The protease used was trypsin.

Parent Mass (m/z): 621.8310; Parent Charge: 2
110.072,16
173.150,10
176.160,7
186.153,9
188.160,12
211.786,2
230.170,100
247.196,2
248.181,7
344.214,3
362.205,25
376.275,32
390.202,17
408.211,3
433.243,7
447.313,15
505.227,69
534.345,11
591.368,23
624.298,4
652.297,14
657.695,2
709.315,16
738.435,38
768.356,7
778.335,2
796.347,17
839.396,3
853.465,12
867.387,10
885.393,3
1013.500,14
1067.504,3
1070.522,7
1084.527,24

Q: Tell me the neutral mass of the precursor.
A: Result 1241.647 Da; calc: (m/z − 1.00728) × 2.

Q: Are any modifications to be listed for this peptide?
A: Yes. Modification(s): a TMT 6/10/11-plex tag on the N-terminus, carbamidomethylation on C1 and a TMT 6/10/11-plex tag on K7.

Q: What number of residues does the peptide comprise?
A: Length: 7 residues.

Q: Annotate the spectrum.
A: y(1) (376.275) | y(2) (447.313) | y(3) (534.345) | y(4) (591.368) | y(5) (738.435) | y(6) (853.465) | b(1) (390.202) | b(2) (505.227) | b(3) (652.297) | b(4) (709.315) | b(5) (796.347) | b(6) (867.387) | b(5)-H2O (778.335) | a(1) (362.205) | a(3) (624.298) | a(5) (768.356) | a(6) (839.396) | cleaved tag (230.170)

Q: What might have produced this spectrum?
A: [TMT6plex]-C[Carbamidomethyl]DFGSAK[TMT6plex]
Match confidence: 99%

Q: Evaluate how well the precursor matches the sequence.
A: The error is -0.4 ppm relative to the theoretical m/z of 621.8313.